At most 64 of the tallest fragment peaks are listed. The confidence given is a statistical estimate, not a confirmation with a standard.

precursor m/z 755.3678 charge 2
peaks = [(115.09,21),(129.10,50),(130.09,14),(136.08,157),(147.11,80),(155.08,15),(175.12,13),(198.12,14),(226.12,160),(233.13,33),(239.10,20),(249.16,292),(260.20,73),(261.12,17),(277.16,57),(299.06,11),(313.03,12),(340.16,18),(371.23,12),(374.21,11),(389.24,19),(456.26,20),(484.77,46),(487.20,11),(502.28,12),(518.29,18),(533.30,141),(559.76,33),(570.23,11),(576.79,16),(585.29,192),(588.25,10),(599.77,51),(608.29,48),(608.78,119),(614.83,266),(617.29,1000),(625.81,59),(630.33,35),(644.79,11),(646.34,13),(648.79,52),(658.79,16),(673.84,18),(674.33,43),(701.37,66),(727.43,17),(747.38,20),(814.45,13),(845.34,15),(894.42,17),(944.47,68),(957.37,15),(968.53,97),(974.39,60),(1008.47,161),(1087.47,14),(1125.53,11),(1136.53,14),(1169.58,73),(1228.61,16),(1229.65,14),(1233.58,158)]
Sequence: YLPQNM(ox)TQEELK
Conf.: confident, 99%
Formula: C65H104N16O23S
Monoisotopic mass: 1508.7181 Da
Mass error: +2.0 ppm
Backbone bonds with an ion: 11 of 11
From protein: ELAV-like protein 2 (ELAVL2, Q12926)
Protein positions: 45-56
Species: Homo sapiens
Neutral mass: 1508.721 Da
Order not shown by the fragments: none
Annotated peaks: y1 +K 147.11, y2 +L 260.20, y3 +E 389.24, y4 +E 518.29, y5 +Q 646.34, y6 +T 747.38, y7 +M(ox) 894.42, y8 +N 1008.47, y9 +Q 1136.53, y10 +P 1233.58, y10++ 617.29, y11++ +L 673.84, b2 +YL 277.16, b3 +P 374.21, b4 +Q 502.28, y1-H2O 129.10, y1-NH3 130.09, y3-H2O 371.23, y8-CH4SO 944.47, y9-H2O++ 559.76, y10-CH4SO 1169.58, y10-CH4SO++ 585.29, y10-H2O++ 608.29, y10-NH3++ 608.78, a2 249.16, int. PQ-CO 198.12, int. PQ 226.12, int. PQN 340.16, int. PQNM(ox) 487.20, int. PQNM(ox)T 588.25, imm Y 136.08

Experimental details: Source species: Homo sapiens. The data were collected using HCD fragmentation.